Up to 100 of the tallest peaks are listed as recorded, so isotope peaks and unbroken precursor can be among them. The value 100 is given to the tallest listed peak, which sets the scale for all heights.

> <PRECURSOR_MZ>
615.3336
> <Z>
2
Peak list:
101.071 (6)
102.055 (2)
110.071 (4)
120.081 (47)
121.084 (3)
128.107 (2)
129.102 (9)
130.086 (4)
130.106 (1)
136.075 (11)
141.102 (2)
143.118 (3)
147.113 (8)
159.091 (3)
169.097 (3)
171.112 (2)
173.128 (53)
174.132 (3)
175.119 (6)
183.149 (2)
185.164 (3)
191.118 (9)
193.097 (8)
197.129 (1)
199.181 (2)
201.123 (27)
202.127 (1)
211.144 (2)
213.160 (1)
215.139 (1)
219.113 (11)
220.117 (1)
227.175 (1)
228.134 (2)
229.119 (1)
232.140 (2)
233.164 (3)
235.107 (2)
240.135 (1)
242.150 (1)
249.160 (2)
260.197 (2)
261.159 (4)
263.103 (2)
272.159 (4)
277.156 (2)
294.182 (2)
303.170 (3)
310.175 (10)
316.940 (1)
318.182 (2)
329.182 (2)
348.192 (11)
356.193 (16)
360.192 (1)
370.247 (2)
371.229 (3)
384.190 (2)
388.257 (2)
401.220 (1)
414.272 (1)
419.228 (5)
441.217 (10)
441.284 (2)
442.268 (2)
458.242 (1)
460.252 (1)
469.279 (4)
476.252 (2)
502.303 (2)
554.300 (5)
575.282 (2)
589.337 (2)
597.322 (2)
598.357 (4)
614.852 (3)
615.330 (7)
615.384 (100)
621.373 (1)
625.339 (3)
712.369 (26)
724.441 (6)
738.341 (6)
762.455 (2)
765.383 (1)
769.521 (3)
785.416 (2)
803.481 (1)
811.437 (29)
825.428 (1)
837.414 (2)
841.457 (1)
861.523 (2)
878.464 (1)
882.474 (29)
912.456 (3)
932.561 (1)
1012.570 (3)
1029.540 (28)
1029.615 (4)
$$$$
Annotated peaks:
120.081 immonium F
121.084 immonium F isotope
129.102 y1-H2O+
130.086 y1-NH3+
130.106 y1-H2O+ isotope
136.075 immonium Y
143.118 int. AV-CO
147.113 y1+
171.112 int. AV
173.128 a2+
174.132 a2+ isotope
191.118 int. FA-CO
201.123 b2+
202.127 b2+ isotope
219.113 int. FA
220.117 int. FA isotope
233.164 int. LF-CO
261.159 int. LF
272.159 int. SAI
310.175 y2+
318.182 int. FAV
329.182 int. AVSA
348.192 b3+
371.229 int. VSAI
401.220 b4-H2O+
419.228 b4+
441.217 y3+
554.300 y4+
615.330 precursor++
625.339 y5+
712.369 y6+
811.437 y7+
882.474 y8+
1029.540 y9+
Shortlist:
1. SLFAVSAIMYK (confidence 0.99)
Formula: C58H92N12O15S
Calculated monoisotopic mass: 1228.6526 Da
Intensity explained: 59%
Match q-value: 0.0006

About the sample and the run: Sample: Nicotiana benthamiana. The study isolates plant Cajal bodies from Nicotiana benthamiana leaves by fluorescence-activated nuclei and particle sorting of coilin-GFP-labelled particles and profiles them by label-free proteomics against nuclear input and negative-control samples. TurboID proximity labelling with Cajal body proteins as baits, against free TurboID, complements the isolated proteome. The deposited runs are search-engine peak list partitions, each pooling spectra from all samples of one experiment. Conditions of this sample: material: leaf nuclear fractions and isolated Cajal bodies; extract: fluorescence-activated sorted nuclei and particles, crosslink reversed; method: label-free, Orbitrap Exploris 480, top20 HCD; pooled peak list. Proteins were digested with trypsin. Note that fragments of known charge are reported as if singly charged.